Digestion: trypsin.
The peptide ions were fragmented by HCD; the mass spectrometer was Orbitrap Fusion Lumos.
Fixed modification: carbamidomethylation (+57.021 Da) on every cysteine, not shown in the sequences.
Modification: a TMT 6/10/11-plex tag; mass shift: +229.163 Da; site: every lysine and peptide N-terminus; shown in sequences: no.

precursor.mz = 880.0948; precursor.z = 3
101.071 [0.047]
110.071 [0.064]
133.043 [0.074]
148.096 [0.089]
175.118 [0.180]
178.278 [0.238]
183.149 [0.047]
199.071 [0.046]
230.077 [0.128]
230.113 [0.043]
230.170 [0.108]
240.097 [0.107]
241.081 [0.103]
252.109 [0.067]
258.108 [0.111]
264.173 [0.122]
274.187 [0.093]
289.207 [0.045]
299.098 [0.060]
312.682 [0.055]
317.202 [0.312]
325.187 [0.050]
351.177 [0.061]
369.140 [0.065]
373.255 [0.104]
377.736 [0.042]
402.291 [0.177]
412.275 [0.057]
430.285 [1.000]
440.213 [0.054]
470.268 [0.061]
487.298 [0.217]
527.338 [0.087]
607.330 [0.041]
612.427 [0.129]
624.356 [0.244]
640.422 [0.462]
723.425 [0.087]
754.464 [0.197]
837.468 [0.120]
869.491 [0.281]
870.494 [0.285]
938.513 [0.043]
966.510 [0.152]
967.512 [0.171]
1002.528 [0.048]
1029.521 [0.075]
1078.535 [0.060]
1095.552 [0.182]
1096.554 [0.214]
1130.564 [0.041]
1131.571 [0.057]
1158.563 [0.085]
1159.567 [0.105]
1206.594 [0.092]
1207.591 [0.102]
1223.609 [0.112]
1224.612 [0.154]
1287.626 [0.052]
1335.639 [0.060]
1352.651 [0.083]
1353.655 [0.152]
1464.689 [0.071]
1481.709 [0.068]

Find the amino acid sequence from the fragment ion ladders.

The neutral mass of the precursor (m/z 880.0948, 3+) is 2637.263 Da.

y series read C-terminus first; origin at water plus a proton (19.018):
y1 175.118: +156.100 = R
y2 274.187: +99.069 = V
y3 373.255: +99.068 = V
y4 487.298: +114.043 = N
y5 624.356: +137.058 = H
y6 723.425: +99.069 = V
y7 837.468: +114.043 = N
y8 966.510: +129.042 = E
y9 1095.552: +129.042 = E
y10 1223.609: +128.057 = Q
y11 1352.651: +129.042 = E
MH+ - last y ion: 1285.62 = a gap that this step does not resolve

b series read N-terminus first; origin at a proton (1.007):
b1 317.202: +316.195 = S with the terminal +229.16
b2 430.285: +113.083 = L/I
b3 527.338: +97.053 = P
b4 640.422: +113.084 = L/I
b5 754.464: +114.042 = N
b6 869.491: +115.027 = D
b7 1029.521: +160.030 = C(+57.02)
b8 1158.563: +129.042 = E

Joining the ladders at b 1158.563 and y 1352.651: 128.06 = Q

Match: SLPINDCEQEQEENVHNVVR, calculated mass 2637.266 Da. The mass differences alone cannot distinguish L from I.

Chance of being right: 0.99
Ion assignments:
101.071  immonium Q
110.071  immonium H
133.043  immonium C(cam)
175.118  y(1)
230.077  internal ND
230.113  internal EQ-CO
230.170  intact tag
240.097  internal EQ-H2O
252.109  internal HN
258.108  internal EQ
274.187  y(2)
289.207  a(1)
312.682  y(5)++
317.202  b(1)
325.187  internal PIN
351.177  internal NVH
373.255  y(3)
402.291  a(2)
412.275  b(2)-H2O
430.285  b(2)
440.213  internal PIND
470.268  y(4)-NH3
487.298  y(4)
527.338  b(3)
607.330  y(5)-NH3
612.427  a(4)
624.356  y(5)
640.422  b(4)
723.425  y(6)
754.464  b(5)
837.468  y(7)
869.491  b(6)
870.494  b(6) M+1
966.510  y(8)
967.512  y(8) M+1
1029.521  b(7)
1078.535  y(9)-NH3
1095.552  y(9)
1096.554  y(9) M+1
1130.564  a(8)
1131.571  a(8) M+1
1158.563  b(8)
1159.567  b(8) M+1
1206.594  y(10)-NH3
1207.591  y(10)-NH3 M+1
1223.609  y(10)
1224.612  y(10) M+1
1352.651  y(11)